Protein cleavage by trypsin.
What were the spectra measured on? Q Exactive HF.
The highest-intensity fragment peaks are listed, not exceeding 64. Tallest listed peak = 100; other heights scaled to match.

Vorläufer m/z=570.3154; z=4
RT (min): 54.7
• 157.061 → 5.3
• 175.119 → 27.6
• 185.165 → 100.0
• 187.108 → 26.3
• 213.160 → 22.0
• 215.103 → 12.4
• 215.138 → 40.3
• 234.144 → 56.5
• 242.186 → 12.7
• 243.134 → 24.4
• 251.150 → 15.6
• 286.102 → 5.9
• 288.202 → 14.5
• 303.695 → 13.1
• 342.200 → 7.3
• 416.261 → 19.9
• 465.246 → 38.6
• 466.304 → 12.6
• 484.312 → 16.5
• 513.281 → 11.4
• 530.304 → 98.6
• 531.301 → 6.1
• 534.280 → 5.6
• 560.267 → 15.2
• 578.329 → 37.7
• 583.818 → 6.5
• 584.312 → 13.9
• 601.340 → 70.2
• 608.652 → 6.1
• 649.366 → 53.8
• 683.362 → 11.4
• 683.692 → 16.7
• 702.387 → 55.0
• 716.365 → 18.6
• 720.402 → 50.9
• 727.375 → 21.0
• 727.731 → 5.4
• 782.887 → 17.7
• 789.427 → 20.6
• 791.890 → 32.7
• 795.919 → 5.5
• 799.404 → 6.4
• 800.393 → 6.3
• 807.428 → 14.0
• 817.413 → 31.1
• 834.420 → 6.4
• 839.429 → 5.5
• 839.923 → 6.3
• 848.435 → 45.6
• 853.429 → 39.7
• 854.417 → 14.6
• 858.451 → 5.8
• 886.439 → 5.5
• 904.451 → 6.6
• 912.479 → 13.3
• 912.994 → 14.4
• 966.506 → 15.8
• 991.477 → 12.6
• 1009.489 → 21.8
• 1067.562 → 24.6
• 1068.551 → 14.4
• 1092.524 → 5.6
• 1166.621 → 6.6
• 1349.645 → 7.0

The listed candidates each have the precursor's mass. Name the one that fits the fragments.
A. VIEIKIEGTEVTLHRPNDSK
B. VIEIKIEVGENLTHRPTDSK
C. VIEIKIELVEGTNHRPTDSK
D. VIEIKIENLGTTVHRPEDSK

A, which is VIEIKIEGTEVTLHRPNDSK. Match counts for b and y ions: 16 for A, 8 for B, 8 for C and 9 for D.

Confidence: 99%
Fragment assignments:
mz,ion
185.17,a2
234.14,y2
848.44,y15²⁺
853.43,y7
791.89,y14²⁺
1067.56,y9
213.16,b2
727.38,y13²⁺
716.37,y6
782.89,y14-H2O²⁺
484.31,int IEIK
966.51,y8
560.27,y5
912.48,y16²⁺
342.20,b3
1166.62,y10
583.82,y10²⁺
839.92,y15-NH3²⁺
608.65,y16³⁺
534.28,y9²⁺
839.43,y15-H2O²⁺
Further peaks fit a co-eluting peptide: DVIHLAASSDTANQLR, 3+, precursor 570.96. Ions: y1 175.12, b2 215.10, y2 288.20, y3 416.26, b4 465.25, y4 530.30, b5 578.33, y5 601.34, b6 649.37, y6 702.39, b7 720.40, b8 807.43, y7 817.41, y8 904.45, y9 991.48, b10 1009.49